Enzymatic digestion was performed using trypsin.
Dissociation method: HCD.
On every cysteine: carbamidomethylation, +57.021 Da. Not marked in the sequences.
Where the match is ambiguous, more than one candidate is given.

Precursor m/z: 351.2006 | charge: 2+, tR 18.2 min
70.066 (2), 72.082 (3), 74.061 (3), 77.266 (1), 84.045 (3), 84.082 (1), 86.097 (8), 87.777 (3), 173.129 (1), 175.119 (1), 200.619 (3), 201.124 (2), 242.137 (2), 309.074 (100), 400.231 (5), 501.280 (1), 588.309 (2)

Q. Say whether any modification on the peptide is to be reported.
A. Modifications to report: none.

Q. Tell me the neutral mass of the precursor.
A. 700.387 Da, obtained as 2 × (m/z − 1.00728).

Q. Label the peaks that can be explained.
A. 70.066 = immonium P, 74.061 = immonium T, 86.097 = immonium L/I, 173.129 = a2, 175.119 = y1, 200.619 = y4 2+, 201.124 = b2, 242.137 = y5-H2O 2+, 400.231 = y4, 501.280 = y5, 588.309 = y6

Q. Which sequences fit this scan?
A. LSTPGAR - firm

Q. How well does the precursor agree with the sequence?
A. Calculation gives m/z 351.2007, hence an error of -0.2 ppm.

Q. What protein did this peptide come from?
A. DNA replication licensing factor MCM6 (MCM6, Q14566), residues 257 to 263.

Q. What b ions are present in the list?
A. b2.

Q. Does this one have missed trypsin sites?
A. No missed sites.